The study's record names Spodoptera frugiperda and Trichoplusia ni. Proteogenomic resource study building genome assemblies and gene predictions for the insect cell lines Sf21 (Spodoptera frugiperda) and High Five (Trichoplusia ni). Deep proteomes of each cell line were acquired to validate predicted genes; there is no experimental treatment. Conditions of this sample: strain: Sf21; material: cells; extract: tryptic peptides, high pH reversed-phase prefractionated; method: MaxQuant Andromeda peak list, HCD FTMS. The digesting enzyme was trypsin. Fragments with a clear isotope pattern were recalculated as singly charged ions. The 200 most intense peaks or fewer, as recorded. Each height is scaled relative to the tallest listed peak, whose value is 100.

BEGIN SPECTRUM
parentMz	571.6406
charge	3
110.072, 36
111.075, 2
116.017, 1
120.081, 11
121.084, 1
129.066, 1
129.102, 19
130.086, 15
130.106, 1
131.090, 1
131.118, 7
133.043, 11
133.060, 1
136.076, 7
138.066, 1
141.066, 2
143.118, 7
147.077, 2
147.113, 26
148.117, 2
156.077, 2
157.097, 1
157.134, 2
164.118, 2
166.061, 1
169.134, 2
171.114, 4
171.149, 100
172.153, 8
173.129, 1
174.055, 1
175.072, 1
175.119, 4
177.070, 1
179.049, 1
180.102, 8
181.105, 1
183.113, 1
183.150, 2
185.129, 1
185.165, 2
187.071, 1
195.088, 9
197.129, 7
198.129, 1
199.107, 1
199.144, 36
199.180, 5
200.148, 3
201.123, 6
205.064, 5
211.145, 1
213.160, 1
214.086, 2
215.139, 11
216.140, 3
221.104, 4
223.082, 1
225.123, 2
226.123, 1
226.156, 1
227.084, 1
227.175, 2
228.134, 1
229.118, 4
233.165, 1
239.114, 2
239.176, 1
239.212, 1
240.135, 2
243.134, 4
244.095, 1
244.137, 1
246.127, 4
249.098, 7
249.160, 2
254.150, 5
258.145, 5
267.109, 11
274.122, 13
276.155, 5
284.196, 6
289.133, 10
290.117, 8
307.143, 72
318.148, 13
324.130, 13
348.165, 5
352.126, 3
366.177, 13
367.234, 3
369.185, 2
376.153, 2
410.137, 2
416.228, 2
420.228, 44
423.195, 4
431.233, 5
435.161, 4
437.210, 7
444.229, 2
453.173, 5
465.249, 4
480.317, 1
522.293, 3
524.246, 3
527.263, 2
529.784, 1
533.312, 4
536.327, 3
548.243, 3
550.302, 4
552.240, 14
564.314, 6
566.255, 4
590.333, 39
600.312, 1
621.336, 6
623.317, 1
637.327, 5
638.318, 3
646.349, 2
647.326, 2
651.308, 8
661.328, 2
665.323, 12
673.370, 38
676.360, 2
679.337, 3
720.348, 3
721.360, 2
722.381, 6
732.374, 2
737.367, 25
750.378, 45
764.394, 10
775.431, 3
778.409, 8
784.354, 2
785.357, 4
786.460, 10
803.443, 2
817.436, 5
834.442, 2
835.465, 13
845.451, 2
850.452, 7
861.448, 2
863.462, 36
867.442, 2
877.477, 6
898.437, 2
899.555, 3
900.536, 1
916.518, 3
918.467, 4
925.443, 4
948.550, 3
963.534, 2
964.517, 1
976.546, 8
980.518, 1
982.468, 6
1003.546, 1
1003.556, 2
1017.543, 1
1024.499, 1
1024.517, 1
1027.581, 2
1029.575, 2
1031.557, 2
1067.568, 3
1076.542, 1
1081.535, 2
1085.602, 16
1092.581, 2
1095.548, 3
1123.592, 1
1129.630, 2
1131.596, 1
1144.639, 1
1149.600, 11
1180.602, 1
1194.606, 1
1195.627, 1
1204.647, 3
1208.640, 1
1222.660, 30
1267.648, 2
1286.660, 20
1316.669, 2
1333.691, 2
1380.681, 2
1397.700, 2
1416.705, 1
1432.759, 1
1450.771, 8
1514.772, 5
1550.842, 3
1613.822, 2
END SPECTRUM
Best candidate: VVVEHGELLM(ox)GILC(cam)K
Match confidence: secure, 99%
Competing matches: n/a
Modifications: oxidation on M10 and carbamidomethylation on C14
Formula: C75H129N19O22S2
Bond coverage: 12 of 14
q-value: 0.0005
Precursor neutral mass: 1711.900 Da
Order taken from the database: V3-E4
Ions assigned:
ion	m/z
a2	171.149
y2	307.143
b7	750.378
y3	420.228
y5	590.333
y6-64	673.370
b8	863.462
Imm-H	110.072
b2	199.144
y11-64	1222.660
y1	147.113
y6	737.367
y11	1286.660
y1-18	129.102
y10-64	1085.602
y1-17	130.086
internal LM(ox)G	318.148
a8	835.465
internal VEH	366.177
internal EHG	324.130
internal LC(cam)	274.122
internal EH	267.109
internal EL-28	215.139
Imm-C(cam)	133.043
y10	1149.600
y7-64	786.460
y2-18	289.133
internal HG	195.088
a2 13C	172.153
b9	976.546
y13-64	1450.771
y2-17	290.117
y7	850.452
internal GI-28	143.118
internal EH-18	249.098
a7	722.381
b6	621.336
b5	564.314
internal VE-28	201.123
internal GIL	284.196
internal M(ox)G	205.064
internal EHGE	453.173
y13	1514.772
internal VEH-18	348.165
internal LL-28	199.180
internal LLM(ox)G	431.233
y4	533.312
internal VEHG	423.195
internal VE	229.118
internal GI	171.114
internal VVEH	465.249
internal LC(cam)-28	246.127
internal EL	243.134
y6-17	720.348
a9	948.550
b2 13C	200.148
internal EL-28 13C	216.140
y9	1092.581
b7-18	732.374
y8	963.534
y12-18	1397.700
y6^2+	369.185
internal GILC(cam)	444.229
internal LL	227.175
internal EH-28	239.114
b8-18	845.451
internal EL-18	225.123
Imm-H 13C	111.075
y1 13C	148.117
internal GE	187.071
y1-18 13C	130.106
y1-17 13C	131.090
internal M(ox)G-28	177.070
b11	1180.602
y10-18	1131.596
internal EL 13C	244.137
b10	1123.592